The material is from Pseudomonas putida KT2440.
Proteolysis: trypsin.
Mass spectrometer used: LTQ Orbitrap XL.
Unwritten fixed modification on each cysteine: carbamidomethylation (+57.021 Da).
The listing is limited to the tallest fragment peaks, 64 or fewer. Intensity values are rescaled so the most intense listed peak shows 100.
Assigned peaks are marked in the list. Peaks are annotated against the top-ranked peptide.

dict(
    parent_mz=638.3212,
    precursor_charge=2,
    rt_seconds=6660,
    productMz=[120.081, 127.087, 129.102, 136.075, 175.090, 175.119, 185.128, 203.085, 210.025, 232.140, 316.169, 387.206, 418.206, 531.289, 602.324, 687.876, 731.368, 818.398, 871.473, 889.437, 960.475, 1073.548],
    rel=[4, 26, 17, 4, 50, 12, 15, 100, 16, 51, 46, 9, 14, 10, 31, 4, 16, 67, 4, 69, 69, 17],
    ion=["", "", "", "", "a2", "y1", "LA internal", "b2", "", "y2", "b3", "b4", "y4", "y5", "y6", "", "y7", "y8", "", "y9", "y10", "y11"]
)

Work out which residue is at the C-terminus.
Arginine (R).

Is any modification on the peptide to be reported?
Yes, it bears deamidation on N11.

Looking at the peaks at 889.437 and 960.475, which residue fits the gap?
Difference 71.038, in line with alanine (A) (residue mass 71.037).

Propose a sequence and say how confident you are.
  AMLAASEAIAN(deam)GR [99%]

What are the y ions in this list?
y1, y2, y4, y5, y6, y7, y8, y9, y10 and y11.